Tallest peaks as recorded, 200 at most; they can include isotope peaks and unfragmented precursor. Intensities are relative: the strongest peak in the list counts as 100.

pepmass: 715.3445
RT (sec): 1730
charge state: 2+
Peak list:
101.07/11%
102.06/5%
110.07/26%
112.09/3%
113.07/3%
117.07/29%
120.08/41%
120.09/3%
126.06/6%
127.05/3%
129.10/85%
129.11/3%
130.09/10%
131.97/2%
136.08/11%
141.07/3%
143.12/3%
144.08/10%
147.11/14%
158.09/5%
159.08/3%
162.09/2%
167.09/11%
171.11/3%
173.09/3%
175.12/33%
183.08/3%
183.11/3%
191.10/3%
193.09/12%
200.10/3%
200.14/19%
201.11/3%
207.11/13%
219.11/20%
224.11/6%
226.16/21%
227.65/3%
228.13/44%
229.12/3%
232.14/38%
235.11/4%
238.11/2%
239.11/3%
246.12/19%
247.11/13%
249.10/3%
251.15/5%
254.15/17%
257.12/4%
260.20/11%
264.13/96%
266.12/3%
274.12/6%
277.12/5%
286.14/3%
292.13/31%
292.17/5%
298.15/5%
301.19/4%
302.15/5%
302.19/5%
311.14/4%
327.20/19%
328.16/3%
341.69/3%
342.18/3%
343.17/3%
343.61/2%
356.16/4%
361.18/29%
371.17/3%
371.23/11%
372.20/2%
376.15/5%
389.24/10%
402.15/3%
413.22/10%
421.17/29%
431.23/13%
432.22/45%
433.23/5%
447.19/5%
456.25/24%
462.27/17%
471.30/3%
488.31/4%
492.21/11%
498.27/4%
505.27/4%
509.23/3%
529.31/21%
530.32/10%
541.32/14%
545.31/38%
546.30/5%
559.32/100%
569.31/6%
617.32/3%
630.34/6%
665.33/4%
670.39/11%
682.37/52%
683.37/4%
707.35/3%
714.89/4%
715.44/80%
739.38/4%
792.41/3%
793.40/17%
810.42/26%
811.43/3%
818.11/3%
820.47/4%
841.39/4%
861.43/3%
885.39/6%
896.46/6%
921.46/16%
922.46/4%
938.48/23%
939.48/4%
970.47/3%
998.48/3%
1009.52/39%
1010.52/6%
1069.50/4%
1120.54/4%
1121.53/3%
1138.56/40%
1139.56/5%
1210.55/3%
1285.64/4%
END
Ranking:
1. [+57.0215]-SFEAQQHLAEGR (0.85)
Matched intensity: 47%
Marked peaks: y1 at 175.12; y2 at 232.14; y3 at 361.18; y4 at 432.22; y5 at 545.31; y6 at 682.37; y6++ at 341.69; y7 at 810.42; y8 at 938.48; y9 at 1009.52; y9++ at 505.27; y10 at 1138.56; y11 at 1285.64; b2 at 292.13; b3 at 421.17; b4 at 492.21; b7 at 885.39; b8 at 998.48; b9 at 1069.50; y1-NH3 at 158.09; y3-H2O at 343.17; y6-NH3 at 665.33; y7-H2O at 792.41; y7-NH3 at 793.40; y8-NH3 at 921.46; y10-H2O at 1120.54; b2-H2O at 274.12; a1 at 117.07; a2 at 264.13; a8 at 970.47; AQ internal at 200.10; HL internal at 251.15; QQ internal at 257.12; FE internal at 277.12; AQQ internal at 328.16; immonium Q at 101.07; immonium E at 102.06; immonium H at 110.07; immonium R-NH3 at 112.09; immonium F at 120.08; immonium R at 129.11; y4 isotope at 433.23; y6 isotope at 683.37; y7 isotope at 811.43; y8-NH3 isotope at 922.46; y8 isotope at 939.48; y9 isotope at 1010.52; y10 isotope at 1139.56

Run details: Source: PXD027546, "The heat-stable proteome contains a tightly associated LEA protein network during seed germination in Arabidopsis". Organism of origin: Arabidopsis thaliana. Sample details: strain: Col-0; genotype: wild type; extract: heat-stable protein fraction. The proteins underwent trypsin digestion. The instrument in this experiment was Q Exactive HF; ions were fragmented by HCD.